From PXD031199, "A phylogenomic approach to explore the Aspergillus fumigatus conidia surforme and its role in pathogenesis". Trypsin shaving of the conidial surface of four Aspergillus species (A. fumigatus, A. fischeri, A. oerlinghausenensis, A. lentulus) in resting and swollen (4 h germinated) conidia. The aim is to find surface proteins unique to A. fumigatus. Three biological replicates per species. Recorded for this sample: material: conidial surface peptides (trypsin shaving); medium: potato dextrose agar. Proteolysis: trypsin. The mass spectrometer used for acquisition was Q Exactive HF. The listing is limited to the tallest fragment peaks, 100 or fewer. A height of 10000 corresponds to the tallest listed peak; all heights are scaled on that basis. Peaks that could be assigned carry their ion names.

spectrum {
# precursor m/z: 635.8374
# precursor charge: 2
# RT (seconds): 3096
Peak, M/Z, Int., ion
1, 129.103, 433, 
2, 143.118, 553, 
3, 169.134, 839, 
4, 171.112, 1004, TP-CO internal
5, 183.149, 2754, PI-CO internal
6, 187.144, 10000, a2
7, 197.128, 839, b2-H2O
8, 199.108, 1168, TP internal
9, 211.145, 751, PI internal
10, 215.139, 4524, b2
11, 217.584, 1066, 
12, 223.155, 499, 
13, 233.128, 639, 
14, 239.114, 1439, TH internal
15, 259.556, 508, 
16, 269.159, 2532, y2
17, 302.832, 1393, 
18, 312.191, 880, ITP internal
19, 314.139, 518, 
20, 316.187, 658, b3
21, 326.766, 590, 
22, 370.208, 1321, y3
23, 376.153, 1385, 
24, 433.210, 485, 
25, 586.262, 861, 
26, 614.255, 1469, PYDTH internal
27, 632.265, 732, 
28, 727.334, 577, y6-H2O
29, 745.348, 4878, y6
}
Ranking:
1. TITPIPYDTHI, probability 0.99
Modified residues: none
Elemental formula: C59H91N13O18
Calculated monoisotopic mass: 1269.6605 Da
Explained intensity: 77%
Bond coverage: 5 of 10
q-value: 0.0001
Precursor neutral mass: 1269.660 Da